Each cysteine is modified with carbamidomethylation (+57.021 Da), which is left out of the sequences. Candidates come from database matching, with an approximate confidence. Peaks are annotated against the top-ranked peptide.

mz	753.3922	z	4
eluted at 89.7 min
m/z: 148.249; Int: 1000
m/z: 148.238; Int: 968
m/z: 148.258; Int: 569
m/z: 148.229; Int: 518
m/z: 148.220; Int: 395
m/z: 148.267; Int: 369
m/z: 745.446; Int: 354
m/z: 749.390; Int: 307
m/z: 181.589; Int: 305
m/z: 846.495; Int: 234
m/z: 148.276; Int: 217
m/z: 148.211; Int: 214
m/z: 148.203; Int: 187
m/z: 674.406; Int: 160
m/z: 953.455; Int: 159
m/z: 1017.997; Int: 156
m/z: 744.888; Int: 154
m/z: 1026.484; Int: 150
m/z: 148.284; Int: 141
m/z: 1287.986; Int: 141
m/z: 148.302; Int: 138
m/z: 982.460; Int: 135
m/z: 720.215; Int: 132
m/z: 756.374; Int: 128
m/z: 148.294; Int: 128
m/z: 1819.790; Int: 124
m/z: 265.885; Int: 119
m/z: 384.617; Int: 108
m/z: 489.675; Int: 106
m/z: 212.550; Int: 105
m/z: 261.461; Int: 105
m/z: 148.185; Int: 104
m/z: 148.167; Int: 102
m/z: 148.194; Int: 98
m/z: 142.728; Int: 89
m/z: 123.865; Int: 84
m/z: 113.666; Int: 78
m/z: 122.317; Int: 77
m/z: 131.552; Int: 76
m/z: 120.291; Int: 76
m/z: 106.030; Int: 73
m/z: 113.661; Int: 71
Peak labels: 674.406 = y6 | 745.446 = y7 | 846.495 = y8 | 953.455 = b9 | 1026.484 = b20^2 | 982.460 = b19-17^2 | 1017.997 = b20-17^2
Sequence: [Gln->pyro-Glu]-QVEEAGDKLPADDKTAIESALTALETALK
Assignment confidence: about even, 60%

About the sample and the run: Protease: trypsin. Recorded on Orbitrap Eclipse.